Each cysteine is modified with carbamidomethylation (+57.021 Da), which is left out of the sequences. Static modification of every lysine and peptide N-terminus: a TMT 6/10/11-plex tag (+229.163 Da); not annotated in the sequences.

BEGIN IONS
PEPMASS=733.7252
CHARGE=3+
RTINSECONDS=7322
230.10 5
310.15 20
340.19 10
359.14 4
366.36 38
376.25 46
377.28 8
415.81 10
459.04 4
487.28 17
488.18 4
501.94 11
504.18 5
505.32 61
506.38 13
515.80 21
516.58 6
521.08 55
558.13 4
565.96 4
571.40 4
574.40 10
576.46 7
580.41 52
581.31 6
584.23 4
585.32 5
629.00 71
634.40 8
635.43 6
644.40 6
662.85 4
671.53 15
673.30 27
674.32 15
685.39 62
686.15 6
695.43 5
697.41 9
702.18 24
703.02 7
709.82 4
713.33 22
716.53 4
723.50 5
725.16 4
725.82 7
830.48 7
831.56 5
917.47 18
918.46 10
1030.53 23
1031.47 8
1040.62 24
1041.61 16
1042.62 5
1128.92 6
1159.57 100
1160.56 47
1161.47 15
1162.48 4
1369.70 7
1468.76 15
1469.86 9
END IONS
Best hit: QEDAPM[+15.9949]IEPLVPEEK (confidence 0.99)
PTMs: oxidation on M6
Formula: C91[13C]8H161N19[15N]2O32S
Monoisotopic mass: 2198.1546 Da
Bond coverage: 11 of 14
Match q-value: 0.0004
Protein: Isoform 2 of Band 4.1-like protein 3 (EPB41L3, Q9Y2J2-2)
Species: Homo sapiens
Measured neutral mass: 2198.154 Da
Residues whose order the peaks leave open: Q1-E2, D3-A4, P5-M6
Labelled peaks: 366.36 -> y4^2, 376.25 -> y1, 377.28 -> y1 13C, 415.81 -> y5^2, 487.28 -> b2, 488.18 -> b2 13C, 505.32 -> y2, 506.38 -> y2 13C, 515.80 -> b7^2, 521.08 -> y7^2, 571.40 -> b8-18^2, 574.40 -> a3, 576.46 -> y8-18^2, 580.41 -> b8^2, 584.23 -> b3-18, 629.00 -> b9^2, 634.40 -> y3, 673.30 -> b4, 674.32 -> b4 13C, 685.39 -> b10^2, 713.33 -> y4-18, 830.48 -> y5, 917.47 -> b6, 918.46 -> b6 13C, 1030.53 -> b7, 1031.47 -> b7 13C, 1040.62 -> y7, 1041.61 -> y7 13C, 1159.57 -> b8, 1160.56 -> b8 13C, 1369.70 -> b10, 1468.76 -> b11, 1469.86 -> b11 13C

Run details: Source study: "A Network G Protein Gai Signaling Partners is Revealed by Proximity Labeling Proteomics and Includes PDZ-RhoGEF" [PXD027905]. Sample species: Homo sapiens. The peptides result from digestion with trypsin. Instrument and fragmentation method: Orbitrap Fusion, CID. MS2 resolution: low (0.5 m/z tolerance).